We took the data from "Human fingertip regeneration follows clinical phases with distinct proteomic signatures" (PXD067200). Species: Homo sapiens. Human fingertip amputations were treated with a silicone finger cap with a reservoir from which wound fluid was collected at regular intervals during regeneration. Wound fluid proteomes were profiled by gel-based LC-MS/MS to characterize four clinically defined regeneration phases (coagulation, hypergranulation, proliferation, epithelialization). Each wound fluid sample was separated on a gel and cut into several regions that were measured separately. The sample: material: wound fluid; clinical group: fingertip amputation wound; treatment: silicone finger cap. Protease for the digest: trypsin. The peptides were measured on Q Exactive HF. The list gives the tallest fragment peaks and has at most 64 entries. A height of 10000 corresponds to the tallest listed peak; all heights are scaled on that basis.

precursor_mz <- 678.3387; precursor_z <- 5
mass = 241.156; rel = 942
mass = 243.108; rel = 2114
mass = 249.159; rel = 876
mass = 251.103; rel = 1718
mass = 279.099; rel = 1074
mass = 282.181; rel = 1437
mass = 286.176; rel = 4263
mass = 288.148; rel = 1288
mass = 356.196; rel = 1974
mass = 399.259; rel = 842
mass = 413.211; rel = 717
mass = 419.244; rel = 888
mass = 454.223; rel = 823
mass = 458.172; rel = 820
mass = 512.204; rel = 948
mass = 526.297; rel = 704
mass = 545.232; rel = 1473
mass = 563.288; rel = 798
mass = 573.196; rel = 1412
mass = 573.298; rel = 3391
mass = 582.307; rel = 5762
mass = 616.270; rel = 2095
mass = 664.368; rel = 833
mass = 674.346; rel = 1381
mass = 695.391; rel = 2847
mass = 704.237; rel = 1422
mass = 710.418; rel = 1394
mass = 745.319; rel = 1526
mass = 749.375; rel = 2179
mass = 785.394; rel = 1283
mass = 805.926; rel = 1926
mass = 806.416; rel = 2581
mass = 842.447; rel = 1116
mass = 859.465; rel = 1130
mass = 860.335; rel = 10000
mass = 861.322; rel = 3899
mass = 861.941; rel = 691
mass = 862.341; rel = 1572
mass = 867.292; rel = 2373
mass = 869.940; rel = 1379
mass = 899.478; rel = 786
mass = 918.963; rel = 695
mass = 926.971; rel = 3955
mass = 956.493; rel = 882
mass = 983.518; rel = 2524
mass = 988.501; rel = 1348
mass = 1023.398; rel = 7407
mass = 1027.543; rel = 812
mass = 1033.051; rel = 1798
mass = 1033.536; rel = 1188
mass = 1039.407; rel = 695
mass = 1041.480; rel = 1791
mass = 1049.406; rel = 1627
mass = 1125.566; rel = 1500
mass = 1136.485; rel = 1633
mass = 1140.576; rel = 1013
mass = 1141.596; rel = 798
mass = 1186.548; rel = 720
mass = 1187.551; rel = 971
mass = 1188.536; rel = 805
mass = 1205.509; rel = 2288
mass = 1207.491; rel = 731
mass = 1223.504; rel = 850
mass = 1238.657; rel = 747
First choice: RMPC[Carbamidomethyl]AEDYLSVVLNQLC[Carbamidomethyl]VLHEK[Carboxymethyl]TPVSDR [long shot, 35%]; else other [likely, 65%]
Neutral mass: 3386.657 Da
Ions assigned:
- SVV internal, 286.176
- b2, 288.148
- LSVV internal, 399.259
- PC[Carbamidomethyl]AE internal, 458.172
- b8^2, 512.204
- b4, 545.232
- PC[Carbamidomethyl]AED internal, 573.196
- y5, 573.298
- b5, 616.270
- y6, 674.346
- b6, 745.319
- y13^2, 806.416
- b7, 860.335
- b8, 1023.398
- y17^2, 1033.536
- b9, 1136.485
- b10-H2O, 1205.509
- b10, 1223.504